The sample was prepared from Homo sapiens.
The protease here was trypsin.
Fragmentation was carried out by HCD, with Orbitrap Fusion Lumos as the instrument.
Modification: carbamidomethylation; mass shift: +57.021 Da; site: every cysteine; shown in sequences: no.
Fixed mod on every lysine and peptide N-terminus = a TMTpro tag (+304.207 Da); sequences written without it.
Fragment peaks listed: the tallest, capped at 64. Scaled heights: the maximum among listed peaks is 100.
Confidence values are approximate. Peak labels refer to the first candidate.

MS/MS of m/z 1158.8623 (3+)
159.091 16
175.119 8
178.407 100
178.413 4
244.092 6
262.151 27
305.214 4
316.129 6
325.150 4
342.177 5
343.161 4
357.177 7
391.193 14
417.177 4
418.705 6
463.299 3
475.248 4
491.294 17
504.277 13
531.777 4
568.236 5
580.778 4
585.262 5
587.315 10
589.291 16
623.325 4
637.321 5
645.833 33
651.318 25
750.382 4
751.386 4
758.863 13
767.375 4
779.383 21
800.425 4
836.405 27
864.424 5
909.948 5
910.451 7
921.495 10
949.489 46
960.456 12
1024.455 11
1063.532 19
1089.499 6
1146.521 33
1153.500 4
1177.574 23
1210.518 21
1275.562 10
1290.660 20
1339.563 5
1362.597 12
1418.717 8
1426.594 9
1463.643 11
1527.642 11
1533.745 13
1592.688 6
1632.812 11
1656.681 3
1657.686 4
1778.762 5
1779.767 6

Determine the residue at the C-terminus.
That is arginine (R).

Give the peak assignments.
175.12,y1 +R
262.15,y2 +S
391.19,y3 +E
504.28,y4 +L
750.38,y6 +VM(+15.99)
864.42,y7 +N
1024.46,y8 +C
1153.50,y9 +E
1210.52,y10 +G
1339.56,y11 +E
1426.59,y12 +S
1527.64,y13 +T
1656.68,y14 +E
491.29,b1 +W
651.32,b2 +C
779.38,b3 +Q
836.41,b4 +G
949.49,b5 +I
1063.53,b6 +N
1177.57,b7 +N
1290.66,b8 +L
1418.72,b9 +Q
1533.75,b10 +D
1632.81,b11 +V
587.32,y5-CH4SO
800.43,y7-CH4SO
960.46,y8-CH4SO
1089.50,y9-CH4SO
1146.52,y10-CH4SO
1275.56,y11-CH4SO
1362.60,y12-CH4SO
1463.64,y13-CH4SO
1592.69,y14-CH4SO
1778.76,y15-CH4SO
463.30,a1
623.33,a2
751.39,a3
921.50,a5
244.09,internal QD
316.13,internal WE
342.18,internal INN
343.16,internal QDV
357.18,internal LQD
417.18,internal WET
159.09,Imm-W
305.21,tag ion
1657.69,y14 M+1
1779.77,y15-CH4SO M+1

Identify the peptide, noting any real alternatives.
  WCQGINNLQDVWETSEGECNVM(+15.99)LESR (almost certain, 99%)

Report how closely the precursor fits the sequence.
Since the calculated m/z is 1158.8610, the error works out to +1.1 ppm.